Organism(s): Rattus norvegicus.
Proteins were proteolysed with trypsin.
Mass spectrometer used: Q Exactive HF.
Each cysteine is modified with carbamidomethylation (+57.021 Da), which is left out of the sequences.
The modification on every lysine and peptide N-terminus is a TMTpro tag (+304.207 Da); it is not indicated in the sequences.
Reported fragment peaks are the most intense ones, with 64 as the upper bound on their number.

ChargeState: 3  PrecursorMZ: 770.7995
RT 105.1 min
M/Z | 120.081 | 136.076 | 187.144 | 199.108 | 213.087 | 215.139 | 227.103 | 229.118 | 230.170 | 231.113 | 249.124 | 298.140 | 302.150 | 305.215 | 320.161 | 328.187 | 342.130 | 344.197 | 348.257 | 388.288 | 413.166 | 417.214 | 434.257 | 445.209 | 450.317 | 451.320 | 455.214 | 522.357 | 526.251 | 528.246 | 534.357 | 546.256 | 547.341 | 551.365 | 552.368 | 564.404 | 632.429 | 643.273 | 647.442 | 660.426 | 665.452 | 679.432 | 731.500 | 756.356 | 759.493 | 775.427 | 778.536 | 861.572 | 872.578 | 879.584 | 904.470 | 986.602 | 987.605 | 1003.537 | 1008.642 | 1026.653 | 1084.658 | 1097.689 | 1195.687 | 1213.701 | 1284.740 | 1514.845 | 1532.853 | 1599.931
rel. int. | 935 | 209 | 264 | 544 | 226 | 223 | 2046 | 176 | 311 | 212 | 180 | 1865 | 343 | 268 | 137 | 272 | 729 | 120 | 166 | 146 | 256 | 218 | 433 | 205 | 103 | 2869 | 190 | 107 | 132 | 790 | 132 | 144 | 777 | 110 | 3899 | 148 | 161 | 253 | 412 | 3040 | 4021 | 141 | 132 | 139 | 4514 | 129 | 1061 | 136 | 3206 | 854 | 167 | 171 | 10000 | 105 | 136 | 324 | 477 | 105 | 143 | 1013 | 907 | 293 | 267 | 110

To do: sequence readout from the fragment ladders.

Taking the precursor at m/z 770.7995 with its charge of 3+, we get a neutral mass of 2309.377 Da.

From the C-terminus, the y series, with water plus one proton (19.018) as its origin:
y1 451.320: +432.302 = K(+304.21)
y2 552.368: +101.048 = T
y3 665.452: +113.084 = L/I
y4 778.536: +113.084 = L/I
y5 879.584: +101.048 = T
y6 1026.653: +147.069 = F
y7 1097.689: +71.036 = A
MH+ - last y ion: 1212.69 = an unread stretch

b fragments, read from the N-terminus, starting with one proton (1.007):
b1 434.257: +433.250 = E with the terminal +304.21
b2 547.341: +113.084 = L/I
b3 660.426: +113.085 = L/I
b4 759.493: +99.067 = V
b5 872.578: +113.085 = L/I
b6 987.605: +115.027 = D
b7 1084.658: +97.053 = P
b8 1213.701: +129.043 = E
b9 1284.740: +71.039 = A
b11 1532.853: +248.113 = tentatively F + T, order unknown

The match is the peptide ELLVLDPEAFTILTK. Its calculated mass is 2309.374 Da. The mass differences alone cannot distinguish L from I.

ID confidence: 99%
Annotated peaks: immonium F = 120.081, internal TI-CO = 187.144, internal PE-CO = 199.108, internal DP = 213.087, internal TI = 215.139, internal PE = 227.103, internal LD = 229.118, internal FT-H2O = 231.113, internal FT = 249.124, internal PEA = 298.140, internal AFT-H2O = 302.150, tag ion = 305.215, internal AFT = 320.161, internal VLD = 328.187, internal DPE = 342.130, internal DPEA = 413.166, b1 = 434.257, internal PEAF = 445.209, y1 = 451.320, internal LDPE = 455.214, y2-H2O = 534.357, internal PEAFT = 546.256, b2 = 547.341, y2 = 552.368, a3 = 632.429, y3-H2O = 647.442, b3 = 660.426, y3 = 665.452, a4 = 731.500, b4 = 759.493, y4 = 778.536, y5-H2O = 861.572, b5 = 872.578, y5 = 879.584, b6 = 987.605, y6-H2O = 1008.642, y6 = 1026.653, b7 = 1084.658, y7 = 1097.689, b8-H2O = 1195.687, b8 = 1213.701, b9 = 1284.740, b11-H2O = 1514.845, b11 = 1532.853